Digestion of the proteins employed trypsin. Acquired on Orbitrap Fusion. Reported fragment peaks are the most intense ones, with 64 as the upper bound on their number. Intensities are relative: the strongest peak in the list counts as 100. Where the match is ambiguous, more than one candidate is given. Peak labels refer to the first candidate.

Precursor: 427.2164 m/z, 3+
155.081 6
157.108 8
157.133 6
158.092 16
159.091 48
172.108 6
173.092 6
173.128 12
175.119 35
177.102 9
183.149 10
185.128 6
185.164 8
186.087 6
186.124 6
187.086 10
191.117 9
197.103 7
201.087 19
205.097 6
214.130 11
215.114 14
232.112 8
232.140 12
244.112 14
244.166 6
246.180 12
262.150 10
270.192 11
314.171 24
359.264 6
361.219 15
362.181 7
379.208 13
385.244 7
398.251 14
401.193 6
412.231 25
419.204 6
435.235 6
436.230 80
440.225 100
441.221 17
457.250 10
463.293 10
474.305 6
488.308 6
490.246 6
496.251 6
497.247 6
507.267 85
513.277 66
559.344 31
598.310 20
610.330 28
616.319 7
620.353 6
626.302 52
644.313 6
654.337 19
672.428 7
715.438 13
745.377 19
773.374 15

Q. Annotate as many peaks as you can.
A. 440.225 -> b4; 507.267 -> y5; 436.230 -> y4; 626.302 -> b5; 159.091 -> imm. W; 175.119 -> y1; 412.231 -> a4; 598.310 -> a5; 654.337 -> y6; 745.377 -> a6; 158.092 -> y1-NH3; 773.374 -> b6; 215.114 -> y2-NH3; 379.208 -> y3; 232.140 -> y2; 214.130 -> b2; 177.102 -> GF-CO internal; 157.108 -> y1-H2O; 197.103 -> b2-NH3; 362.181 -> y3-NH3; 419.204 -> y4-NH3; 205.097 -> GF internal; 155.081 -> GP internal

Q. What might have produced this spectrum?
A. RGPEWFAGFGR
Match confidence: 99%

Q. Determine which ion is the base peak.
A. The ion b4 gives the peak at m/z 440.225; it corresponds to the first 4 residues (RGPE), charge 1+.

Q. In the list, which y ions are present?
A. y1, y2, y3, y4, y5 and y6.

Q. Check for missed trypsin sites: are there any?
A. No cut occurred after R1, so the count is 1.